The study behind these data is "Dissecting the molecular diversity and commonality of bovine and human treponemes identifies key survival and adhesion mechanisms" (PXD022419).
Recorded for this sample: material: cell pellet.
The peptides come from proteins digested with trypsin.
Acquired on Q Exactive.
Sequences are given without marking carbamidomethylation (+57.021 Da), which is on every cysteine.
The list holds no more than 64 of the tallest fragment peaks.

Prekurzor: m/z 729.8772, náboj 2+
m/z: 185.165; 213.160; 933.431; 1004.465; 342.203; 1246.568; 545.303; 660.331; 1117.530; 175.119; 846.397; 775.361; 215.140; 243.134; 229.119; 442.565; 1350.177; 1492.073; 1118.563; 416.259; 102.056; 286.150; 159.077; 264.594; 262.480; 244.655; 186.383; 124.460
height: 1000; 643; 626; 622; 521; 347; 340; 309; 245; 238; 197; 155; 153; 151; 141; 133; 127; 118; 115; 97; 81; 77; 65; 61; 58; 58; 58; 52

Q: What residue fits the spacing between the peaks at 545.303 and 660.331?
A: Spacing 115.028 -> aspartate (D), residue mass 115.027.

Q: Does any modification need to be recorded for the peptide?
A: None.

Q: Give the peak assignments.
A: a2 = 185.165 | b2 = 213.160 | y8 = 933.431 | y9 = 1004.465 | b3 = 342.203 | y4 = 545.303 | y5 = 660.331 | y1 = 175.119 | y7 = 846.397 | y6 = 775.361 | internal EL-CO = 215.140 | internal EL = 243.134 | internal VE = 229.119 | y3 = 416.259 | immonium E = 102.056 | y2-NH3 = 286.150 | internal AS = 159.077

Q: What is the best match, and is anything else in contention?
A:
#1 LVELASADDELQR - 0.99

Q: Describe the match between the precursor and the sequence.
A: Taking 729.8754 as the calculated m/z, the error equals +2.5 ppm.

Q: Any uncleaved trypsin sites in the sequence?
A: It has none.

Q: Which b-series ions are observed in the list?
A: b2 and b3.

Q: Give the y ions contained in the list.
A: y1, y3, y4, y5, y6, y7, y8 and y9.